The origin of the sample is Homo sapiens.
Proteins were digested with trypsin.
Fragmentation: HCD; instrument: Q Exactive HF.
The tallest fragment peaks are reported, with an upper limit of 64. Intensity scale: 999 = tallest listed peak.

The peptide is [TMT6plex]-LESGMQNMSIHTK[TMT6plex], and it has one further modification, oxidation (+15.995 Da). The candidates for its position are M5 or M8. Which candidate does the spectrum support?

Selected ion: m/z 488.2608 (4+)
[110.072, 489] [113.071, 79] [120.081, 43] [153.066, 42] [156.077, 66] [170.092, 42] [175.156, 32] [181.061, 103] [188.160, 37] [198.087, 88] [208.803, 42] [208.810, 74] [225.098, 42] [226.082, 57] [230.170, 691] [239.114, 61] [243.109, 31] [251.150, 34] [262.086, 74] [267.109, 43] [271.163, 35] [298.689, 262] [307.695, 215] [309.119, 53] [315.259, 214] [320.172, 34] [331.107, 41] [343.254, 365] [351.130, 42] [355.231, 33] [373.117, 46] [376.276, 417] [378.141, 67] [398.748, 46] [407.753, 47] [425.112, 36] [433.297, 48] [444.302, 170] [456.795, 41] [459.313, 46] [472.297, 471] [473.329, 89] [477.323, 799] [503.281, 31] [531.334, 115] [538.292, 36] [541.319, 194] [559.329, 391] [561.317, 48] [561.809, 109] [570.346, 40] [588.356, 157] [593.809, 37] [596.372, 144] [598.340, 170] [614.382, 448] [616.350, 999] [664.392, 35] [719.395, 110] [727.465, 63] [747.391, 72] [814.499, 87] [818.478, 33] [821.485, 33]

Ion(s) y7^2 at 538.292 and b5 at 747.391: match for M8, no match for M5. Modification site M8, peptide [TMT6plex]-LESGMQNM[Oxidation]SIHTK[TMT6plex].

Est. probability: 99%
Peak labels:
ion	m/z
b4	616.350
y2	477.323
tag ion	230.170
H immonium	110.072
b2	472.297
y3	614.382
y1	376.276
b3	559.329
b1	343.254
y3-18^2	298.689
y3^2	307.695
a1	315.259
b3-18	541.319
b4-18	598.340
a2	444.302
a4	588.356
y3-18	596.372
a3	531.334
a5	719.395
y5	814.499
int. NM[Oxidation]	262.086
b5	747.391
y4	727.465
int. HT	239.114
y5^2	407.753
y2-18	459.313
y5-18^2	398.748
y8-17^2	593.809
y7^2	538.292
int. IH	251.150
y4-18^2	355.231
int. QN	243.109